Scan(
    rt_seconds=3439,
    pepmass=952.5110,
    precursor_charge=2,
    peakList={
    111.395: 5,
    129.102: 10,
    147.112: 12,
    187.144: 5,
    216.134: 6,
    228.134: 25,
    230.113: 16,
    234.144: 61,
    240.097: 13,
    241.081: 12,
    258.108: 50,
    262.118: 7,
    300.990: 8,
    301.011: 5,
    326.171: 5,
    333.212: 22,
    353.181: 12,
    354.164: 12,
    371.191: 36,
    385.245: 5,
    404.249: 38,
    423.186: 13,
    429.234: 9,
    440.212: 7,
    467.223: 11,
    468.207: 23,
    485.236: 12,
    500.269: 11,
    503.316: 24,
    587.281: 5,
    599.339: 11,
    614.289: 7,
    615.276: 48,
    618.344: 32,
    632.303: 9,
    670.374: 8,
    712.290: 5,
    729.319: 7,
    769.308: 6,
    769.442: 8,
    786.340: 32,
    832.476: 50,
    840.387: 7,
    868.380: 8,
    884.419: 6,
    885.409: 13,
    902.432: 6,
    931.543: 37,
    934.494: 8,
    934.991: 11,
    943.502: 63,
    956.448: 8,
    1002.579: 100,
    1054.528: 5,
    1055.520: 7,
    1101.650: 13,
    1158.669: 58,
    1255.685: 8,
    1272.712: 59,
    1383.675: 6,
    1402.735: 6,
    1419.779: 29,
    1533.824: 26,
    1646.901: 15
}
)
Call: QELNFNGVAVK[hydroxyisobutyryl]DVAVSK (fairly high)
PTMs: hydroxyisobutyrylation on K11
Calculated mass: 1903.0051 Da
Mass error: +1.2 ppm
Bond coverage: 15 of 16
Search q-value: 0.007
Source protein: Allergen Cr-PI-like (LOC113214392, A0A6J1TCU3)
Location: 438-454
Annotation:
y1-H2O 129.10
y1 147.11
y2-H2O 216.13
internal LN 228.13
a2 230.11
y2 234.14
b2-H2O 240.10
b2-NH3 241.08
b2 258.11
internal NF 262.12
y3 333.21
b3-H2O 353.18
b3-NH3 354.16
b3 371.19
internal AVK[hydroxyisobutyryl] 385.25
y4 404.25
internal VK[hydroxyisobutyryl]D 429.23
b4-H2O 467.22
b4-NH3 468.21
b4 485.24
internal AVK[hydroxyisobutyryl]D 500.27
y5 503.32
b5-H2O 614.29
b5-NH3 615.28
y6 618.34
b5 632.30
b6-NH3 729.32
b7-NH3 786.34
y7 832.48
b8-H2O 884.42
b8-NH3 885.41
b8 902.43
y8 931.54
p-H2O++ 943.50
b9-NH3 956.45
y9 1002.58
b10-H2O 1054.53
b10-NH3 1055.52
y10 1101.65
y11 1158.67
y12-NH3 1255.69
y12 1272.71
b12-H2O 1383.68
y13 1419.78
y14 1533.82
y15 1646.90

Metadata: The sample under study is from Frankliniella sp. BIOUG14947-G11. Conditions of this sample: material: whole insect; extract: anti-lactyllysine immunoaffinity enrichment. The proteins had been digested by trypsin. Which instrument and fragmentation? Q Exactive HF and HCD.